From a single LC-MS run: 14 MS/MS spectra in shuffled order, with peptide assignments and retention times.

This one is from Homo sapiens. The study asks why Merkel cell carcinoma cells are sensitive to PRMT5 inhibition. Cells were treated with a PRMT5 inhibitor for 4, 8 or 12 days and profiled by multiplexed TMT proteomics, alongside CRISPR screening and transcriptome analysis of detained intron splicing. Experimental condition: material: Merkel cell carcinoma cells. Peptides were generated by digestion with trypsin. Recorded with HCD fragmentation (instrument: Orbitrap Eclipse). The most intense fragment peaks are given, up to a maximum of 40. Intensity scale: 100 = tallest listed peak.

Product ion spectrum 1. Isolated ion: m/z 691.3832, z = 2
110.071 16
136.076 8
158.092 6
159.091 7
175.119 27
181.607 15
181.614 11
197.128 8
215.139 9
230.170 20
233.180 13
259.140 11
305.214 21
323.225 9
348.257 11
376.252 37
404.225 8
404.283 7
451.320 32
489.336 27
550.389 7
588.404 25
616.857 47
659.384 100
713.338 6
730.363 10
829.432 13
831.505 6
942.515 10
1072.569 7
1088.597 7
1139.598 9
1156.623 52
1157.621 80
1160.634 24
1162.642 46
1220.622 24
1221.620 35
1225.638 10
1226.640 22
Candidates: {"(+304.21)-AIVWGM(+15.99)QTR": "99%"}
Assignments:
y1-NH3 158.09
W immonium 159.09
y1 175.12
y2-NH3 259.14
cleaved tag 305.21
a1 348.26
b1 376.25
y3 404.23
b2 489.34
b3 588.40
precursor-CH4SO(2+) 659.38
y6-CH4SO 730.36
y7-CH4SO 829.43
b5 831.51
y8-CH4SO 942.52
b7-H2O 1088.60
Eluted at 34.9 min

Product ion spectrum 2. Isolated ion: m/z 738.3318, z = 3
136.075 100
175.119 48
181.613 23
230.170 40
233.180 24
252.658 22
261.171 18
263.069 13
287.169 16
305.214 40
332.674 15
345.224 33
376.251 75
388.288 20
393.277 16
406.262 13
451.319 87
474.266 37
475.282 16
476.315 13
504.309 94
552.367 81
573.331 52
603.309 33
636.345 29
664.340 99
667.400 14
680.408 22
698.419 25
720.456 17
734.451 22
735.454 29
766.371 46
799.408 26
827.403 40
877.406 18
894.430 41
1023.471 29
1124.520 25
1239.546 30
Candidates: {"(+304.21)-AQC(+57.02)YM(+15.99)DTEQYEEAVR": "99%"}
Assignments:
Y immonium 136.08
y1 175.12
int(M(+15.99)D) 263.07
cleaved tag 305.21
y3 345.22
b1 376.25
y4 474.27
a2 476.32
b2 504.31
y5 603.31
a3 636.35
b3 664.34
y6 766.37
a4 799.41
b4 827.40
y7-NH3 877.41
y7 894.43
y8 1023.47
y9 1124.52
y10 1239.55
Eluted at 26.9 min

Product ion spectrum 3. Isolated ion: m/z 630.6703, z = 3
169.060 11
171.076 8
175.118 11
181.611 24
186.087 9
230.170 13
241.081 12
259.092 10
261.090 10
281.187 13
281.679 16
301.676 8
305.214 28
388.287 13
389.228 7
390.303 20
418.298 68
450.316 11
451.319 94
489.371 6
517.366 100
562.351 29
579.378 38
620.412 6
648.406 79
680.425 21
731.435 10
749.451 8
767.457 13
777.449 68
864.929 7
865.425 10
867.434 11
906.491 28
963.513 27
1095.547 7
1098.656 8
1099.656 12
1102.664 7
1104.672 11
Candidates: {"(+304.21)-IVMEEGC(+57.02)STQK(+304.21)": "99%"}
Assignments:
int(EE-H2O) 241.08
int(EE) 259.09
int(ME) 261.09
y2-NH3(2+) 281.68
cleaved tag 305.21
a1 390.30
b1 418.30
y1 451.32
a2 489.37
b2 517.37
y2-NH3 562.35
y2 579.38
a3 620.41
b3 648.41
y3 680.43
y4-H2O 749.45
y4 767.46
b4 777.45
b5 906.49
b6 963.51
y7-H2O 1095.55
Eluted at 23.0 min

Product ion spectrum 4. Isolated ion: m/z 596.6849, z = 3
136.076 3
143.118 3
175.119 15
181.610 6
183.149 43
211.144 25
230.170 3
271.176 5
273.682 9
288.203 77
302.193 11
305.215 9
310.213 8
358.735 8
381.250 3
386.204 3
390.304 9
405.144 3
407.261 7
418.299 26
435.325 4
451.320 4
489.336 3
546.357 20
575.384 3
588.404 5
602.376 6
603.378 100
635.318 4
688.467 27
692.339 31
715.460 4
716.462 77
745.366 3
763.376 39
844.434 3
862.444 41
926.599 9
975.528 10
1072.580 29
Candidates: {"(+304.21)-LQGLPIVAGTMDIR": "99%"}
Assignments:
y1 175.12
int(LP-CO) 183.15
int(LP) 211.14
y2-NH3 271.18
y2 288.20
cleaved tag 305.22
int(PIV) 310.21
int(GLPI) 381.25
y3-NH3 386.20
a1 390.30
int(GTMD) 405.14
b1 418.30
b2 546.36
a3 575.38
b3 603.38
y5 635.32
a4 688.47
y6 692.34
b4 716.46
y7-H2O 745.37
y7 763.38
y8-H2O 844.43
y8 862.44
b6 926.60
y9 975.53
y10 1072.58
Eluted at 64.9 min

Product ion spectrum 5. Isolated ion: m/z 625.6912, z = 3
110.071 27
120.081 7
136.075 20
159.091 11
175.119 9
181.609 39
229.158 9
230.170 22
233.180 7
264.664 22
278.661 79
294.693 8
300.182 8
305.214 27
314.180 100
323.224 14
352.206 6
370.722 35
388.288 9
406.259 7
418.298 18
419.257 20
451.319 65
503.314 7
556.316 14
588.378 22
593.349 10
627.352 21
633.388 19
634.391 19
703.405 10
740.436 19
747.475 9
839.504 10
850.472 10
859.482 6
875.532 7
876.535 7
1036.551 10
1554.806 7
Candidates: {"(+304.21)-NHALVWFDHK(+304.21)": "99%"}
Assignments:
H immonium 110.07
F immonium 120.08
W immonium 159.09
b2(2+) 278.66
y2(2+) 294.69
cleaved tag 305.21
b3(2+) 314.18
y3(2+) 352.21
b4(2+) 370.72
b1 419.26
y1 451.32
b2 556.32
y2 588.38
b3 627.35
y3 703.41
b4 740.44
b5 839.50
y4 850.47
y5 1036.55
Eluted at 30.2 min

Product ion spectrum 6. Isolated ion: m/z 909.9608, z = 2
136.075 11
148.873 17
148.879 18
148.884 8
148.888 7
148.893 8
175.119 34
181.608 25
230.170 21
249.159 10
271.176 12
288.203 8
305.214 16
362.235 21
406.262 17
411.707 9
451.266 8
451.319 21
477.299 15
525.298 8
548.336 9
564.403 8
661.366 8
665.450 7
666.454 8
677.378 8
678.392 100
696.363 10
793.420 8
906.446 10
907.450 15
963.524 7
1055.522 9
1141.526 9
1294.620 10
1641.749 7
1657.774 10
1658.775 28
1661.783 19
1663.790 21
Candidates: {"(+304.21)-GYGNC(+57.02)GLDNLYLR": "99%"}
Assignments:
Y immonium 136.08
y1 175.12
y2-NH3 271.18
y2 288.20
cleaved tag 305.21
b1 362.24
y3 451.27
b2 525.30
y5-NH3 661.37
y5 678.39
b4 696.36
y6 793.42
y8 963.52
b8 1141.53
y11 1294.62
Eluted at 36.9 min

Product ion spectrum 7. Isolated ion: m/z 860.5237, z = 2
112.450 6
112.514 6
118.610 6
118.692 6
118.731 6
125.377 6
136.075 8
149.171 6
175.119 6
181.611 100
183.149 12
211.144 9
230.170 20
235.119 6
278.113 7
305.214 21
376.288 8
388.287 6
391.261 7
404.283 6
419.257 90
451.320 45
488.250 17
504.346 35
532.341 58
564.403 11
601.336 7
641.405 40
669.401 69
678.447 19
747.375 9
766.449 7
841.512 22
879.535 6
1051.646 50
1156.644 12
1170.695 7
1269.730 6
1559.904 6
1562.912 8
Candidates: {"(+304.21)-NIHPIYNIK(+304.21)": "99%"}
Assignments:
Y immonium 136.08
int(PI-CO) 183.15
int(PI) 211.14
int(HP) 235.12
int(YN) 278.11
cleaved tag 305.21
a1 391.26
b1 419.26
y1 451.32
int(PIYN) 488.25
a2 504.35
b2 532.34
y2 564.40
int(PIYNI) 601.34
a3 641.41
b3 669.40
y3 678.45
b4 766.45
y4 841.51
b5 879.54
y6 1051.65
b7 1156.64
b8 1269.73
Eluted at 27.9 min

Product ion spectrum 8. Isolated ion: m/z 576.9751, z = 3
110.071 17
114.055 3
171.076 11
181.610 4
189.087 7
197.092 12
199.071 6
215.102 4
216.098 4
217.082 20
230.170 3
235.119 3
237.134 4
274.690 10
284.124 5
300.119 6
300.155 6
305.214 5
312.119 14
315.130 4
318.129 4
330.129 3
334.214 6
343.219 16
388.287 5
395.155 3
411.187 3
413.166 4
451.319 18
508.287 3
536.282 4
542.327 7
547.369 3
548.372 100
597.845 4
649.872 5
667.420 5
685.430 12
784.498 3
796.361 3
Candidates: {"(+42.01)-ATDTSQGELVHPK(+304.21)": "99%"}
Assignments:
H immonium 110.07
b1 114.06
int(TS-H2O) 171.08
int(TS) 189.09
b2-H2O 197.09
int(TD-H2O) 199.07
b2 215.10
int(SQ) 216.10
int(TD) 217.08
int(HP) 235.12
int(VH) 237.13
y2(2+) 274.69
int(TDT-H2O) 300.12
int(GEL) 300.16
cleaved tag 305.21
b3-H2O 312.12
int(QGE) 315.13
int(TDT) 318.13
b3 330.13
y3(2+) 343.22
b4-H2O 413.17
y1 451.32
y7(2+) 542.33
y2 548.37
y8-NH3(2+) 597.85
y9(2+) 649.87
y3-H2O 667.42
y3 685.43
y4 784.50
Eluted at 15.8 min

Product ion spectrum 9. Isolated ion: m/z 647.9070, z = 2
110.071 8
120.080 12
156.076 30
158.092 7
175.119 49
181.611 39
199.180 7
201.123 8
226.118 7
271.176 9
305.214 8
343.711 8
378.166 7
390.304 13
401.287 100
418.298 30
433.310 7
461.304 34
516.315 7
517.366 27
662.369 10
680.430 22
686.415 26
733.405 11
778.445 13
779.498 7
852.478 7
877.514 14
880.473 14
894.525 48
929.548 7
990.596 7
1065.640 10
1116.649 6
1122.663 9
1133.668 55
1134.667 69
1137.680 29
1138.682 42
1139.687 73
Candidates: {"(+304.21)-LVYVDLLR": "99%"}
Assignments:
y1-NH3 158.09
y1 175.12
y2-NH3 271.18
cleaved tag 305.21
int(YVD) 378.17
a1 390.30
y3 401.29
b1 418.30
y4 516.32
b2 517.37
b3 680.43
y6 778.45
b4 779.50
y7 877.51
b5 894.53
Eluted at 59.7 min

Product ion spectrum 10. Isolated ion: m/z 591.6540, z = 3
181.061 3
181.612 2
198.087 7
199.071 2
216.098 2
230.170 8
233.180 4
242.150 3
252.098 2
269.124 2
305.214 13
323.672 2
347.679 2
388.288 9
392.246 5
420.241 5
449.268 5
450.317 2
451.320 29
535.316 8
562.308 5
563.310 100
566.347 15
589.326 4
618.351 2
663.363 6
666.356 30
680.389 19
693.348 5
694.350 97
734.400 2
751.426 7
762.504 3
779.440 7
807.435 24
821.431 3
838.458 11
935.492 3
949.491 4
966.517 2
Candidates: {"(+304.21)-SGNMIQSANDK(+304.21)": "99%"}
Assignments:
int(QS-H2O) 198.09
int(QS) 216.10
int(IQ) 242.15
cleaved tag 305.21
b1 392.25
b2 449.27
y1 451.32
a3 535.32
b3 563.31
y2 566.35
y3-NH3 663.36
a4 666.36
y3 680.39
b4 694.35
y4-NH3 734.40
y4 751.43
a5 779.44
b5 807.44
y5-NH3 821.43
y5 838.46
b6 935.49
y6-NH3 949.49
y6 966.52
Eluted at 15.7 min

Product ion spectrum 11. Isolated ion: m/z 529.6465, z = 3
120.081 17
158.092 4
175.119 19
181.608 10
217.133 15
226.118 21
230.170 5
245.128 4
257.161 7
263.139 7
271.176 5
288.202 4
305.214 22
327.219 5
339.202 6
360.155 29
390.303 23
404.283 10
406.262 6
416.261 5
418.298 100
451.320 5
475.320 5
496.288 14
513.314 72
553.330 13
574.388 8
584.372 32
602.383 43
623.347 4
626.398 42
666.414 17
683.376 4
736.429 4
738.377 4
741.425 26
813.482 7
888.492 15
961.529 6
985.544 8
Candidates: {"(+304.21)-LPSPFDIPQIR": "99%"}
Assignments:
F immonium 120.08
y1-NH3 158.09
y1 175.12
int(PF-CO) 217.13
int(PQ) 226.12
int(PF) 245.13
y4(2+) 257.16
y2-NH3 271.18
y2 288.20
cleaved tag 305.21
int(IPQ) 339.20
int(PFD) 360.16
a1 390.30
y3 416.26
b1 418.30
y4-NH3 496.29
y4 513.31
a3 574.39
b3-H2O 584.37
b3 602.38
y5 626.40
y6 741.43
y7 888.49
b6 961.53
y8 985.54
Eluted at 64.0 min

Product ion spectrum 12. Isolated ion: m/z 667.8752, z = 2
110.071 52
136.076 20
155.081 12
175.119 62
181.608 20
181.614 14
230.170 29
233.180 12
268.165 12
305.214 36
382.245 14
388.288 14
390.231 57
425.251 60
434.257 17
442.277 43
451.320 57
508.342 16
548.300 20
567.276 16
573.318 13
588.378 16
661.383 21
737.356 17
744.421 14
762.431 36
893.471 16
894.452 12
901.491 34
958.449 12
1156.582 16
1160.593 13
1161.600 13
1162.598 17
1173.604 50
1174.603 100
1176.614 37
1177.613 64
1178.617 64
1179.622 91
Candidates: {"(+304.21)-ENLTMPGLR": "99%"}
Assignments:
y1 175.12
int(PGL) 268.17
cleaved tag 305.21
y4-NH3 425.25
b1 434.26
y4 442.28
b2 548.30
y5 573.32
b3 661.38
b4-H2O 744.42
b4 762.43
b5 893.47
y8 901.49
Eluted at 30.1 min

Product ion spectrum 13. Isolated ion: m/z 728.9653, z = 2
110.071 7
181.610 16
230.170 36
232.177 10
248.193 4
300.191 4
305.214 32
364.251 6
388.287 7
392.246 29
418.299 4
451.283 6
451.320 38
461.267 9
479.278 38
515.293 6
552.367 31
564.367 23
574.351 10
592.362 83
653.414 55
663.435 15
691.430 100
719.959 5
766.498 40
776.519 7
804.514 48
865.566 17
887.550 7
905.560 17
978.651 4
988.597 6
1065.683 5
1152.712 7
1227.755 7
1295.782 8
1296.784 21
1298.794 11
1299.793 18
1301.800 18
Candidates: {"(+304.21)-SSLVITTK(+304.21)": "99%"}
Assignments:
int(SLV) 300.19
cleaved tag 305.21
a1 364.25
b1 392.25
a2 451.28
y1 451.32
b2-H2O 461.27
b2 479.28
y2 552.37
a3 564.37
b3-H2O 574.35
b3 592.36
y3 653.41
a4 663.44
b4 691.43
precursor-H2O(2+) 719.96
y4 766.50
a5 776.52
b5 804.51
y5 865.57
b6-H2O 887.55
b6 905.56
y6 978.65
b7-H2O 988.60
y7 1065.68
Eluted at 28.3 min

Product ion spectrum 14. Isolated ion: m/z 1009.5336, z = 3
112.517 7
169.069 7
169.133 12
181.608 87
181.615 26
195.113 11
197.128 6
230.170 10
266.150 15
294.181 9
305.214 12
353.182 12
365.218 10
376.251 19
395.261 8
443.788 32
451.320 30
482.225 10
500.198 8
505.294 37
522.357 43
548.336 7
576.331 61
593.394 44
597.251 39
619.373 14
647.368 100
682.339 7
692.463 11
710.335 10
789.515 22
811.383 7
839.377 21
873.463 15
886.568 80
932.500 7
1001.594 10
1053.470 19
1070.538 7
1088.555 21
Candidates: {"(+304.21)-AEAAPESQPPASEDLEVDPPVAAK(+304.21)": "99%"}
Assignments:
int(PV-CO) 169.13
int(PP) 195.11
int(PV) 197.13
int(PPA) 266.15
int(PPV) 294.18
cleaved tag 305.21
int(PPAS) 353.18
int(PPVA) 365.22
b1 376.25
y5(2+) 395.26
y6(2+) 443.79
y1 451.32
int(PPASE) 482.23
int(PASED) 500.20
b2 505.29
y2 522.36
a3 548.34
b3 576.33
y3 593.39
int(PPASED) 597.25
a4 619.37
b4 647.37
y4 692.46
y5 789.52
b6 873.46
y6 886.57
y7 1001.59
b8-H2O 1070.54
b8 1088.56
Eluted at 37.5 min